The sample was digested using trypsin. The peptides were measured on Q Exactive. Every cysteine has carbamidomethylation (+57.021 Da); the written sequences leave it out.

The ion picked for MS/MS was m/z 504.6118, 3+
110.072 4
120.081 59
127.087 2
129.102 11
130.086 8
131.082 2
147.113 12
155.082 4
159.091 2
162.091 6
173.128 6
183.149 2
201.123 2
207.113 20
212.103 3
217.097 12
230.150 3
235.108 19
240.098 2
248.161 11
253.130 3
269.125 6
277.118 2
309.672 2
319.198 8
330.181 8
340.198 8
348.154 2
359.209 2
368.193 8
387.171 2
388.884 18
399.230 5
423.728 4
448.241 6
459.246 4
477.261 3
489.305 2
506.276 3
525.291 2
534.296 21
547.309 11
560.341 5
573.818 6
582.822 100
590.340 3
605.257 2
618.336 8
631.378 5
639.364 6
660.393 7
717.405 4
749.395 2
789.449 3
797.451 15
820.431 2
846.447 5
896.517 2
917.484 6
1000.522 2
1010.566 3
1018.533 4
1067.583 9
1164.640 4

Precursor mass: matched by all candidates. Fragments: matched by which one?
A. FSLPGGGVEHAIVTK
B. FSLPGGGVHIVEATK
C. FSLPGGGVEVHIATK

B (FSLPGGGVHIVEATK). Counting the matched b and y ions gives 12 for A, 16 for B and 13 for C.

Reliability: 99%
Matched peaks:
mz,ion
110.072,imm H
120.081,imm F
127.087,int PG-CO
129.102,y1-H2O
130.086,y1-NH3
147.113,y1
155.082,int PG
173.128,int SL-CO
201.123,int SL
207.113,a2
212.103,int PGG
217.097,b2-H2O
230.150,y2-H2O
235.108,b2
248.161,y2
269.125,int PGGG
319.198,y3
330.181,b3-H2O
368.193,int PGGGV
388.884,y12+++
399.230,y7++
448.241,y4
525.291,y11-H2O++
534.296,y11++
547.309,y5
573.818,y12-H2O++
582.822,y12++
639.364,y13++
660.393,y6
797.451,y7
896.517,y8
1010.566,y10
1067.583,y11
1164.640,y12